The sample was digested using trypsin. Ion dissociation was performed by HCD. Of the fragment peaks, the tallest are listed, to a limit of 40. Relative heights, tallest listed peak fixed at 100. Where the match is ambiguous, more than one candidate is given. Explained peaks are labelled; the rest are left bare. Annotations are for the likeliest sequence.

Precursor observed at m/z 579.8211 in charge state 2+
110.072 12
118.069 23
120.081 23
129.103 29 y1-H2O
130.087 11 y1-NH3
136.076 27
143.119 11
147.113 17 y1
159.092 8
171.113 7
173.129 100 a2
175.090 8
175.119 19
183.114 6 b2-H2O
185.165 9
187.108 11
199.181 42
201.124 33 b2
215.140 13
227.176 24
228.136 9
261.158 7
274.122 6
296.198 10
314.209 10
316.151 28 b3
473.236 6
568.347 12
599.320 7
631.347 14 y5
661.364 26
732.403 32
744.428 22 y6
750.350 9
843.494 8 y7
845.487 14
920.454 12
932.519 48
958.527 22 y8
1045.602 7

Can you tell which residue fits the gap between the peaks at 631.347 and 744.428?
Spacing 113.081 -> leucine or isoleucine (L/I), residue mass 113.084.

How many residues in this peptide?
A total of 10 residues.

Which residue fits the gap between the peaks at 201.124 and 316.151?
Here the gap is 115.027, a match for aspartate (D) with its residue mass of 115.027.

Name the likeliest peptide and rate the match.
1. SLDVLNEQLK (almost certain)

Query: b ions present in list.
b2 and b3.

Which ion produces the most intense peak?
The ion at m/z 173.129 is a2, corresponding to the first 2 residues (SL), charge 1+, minus CO.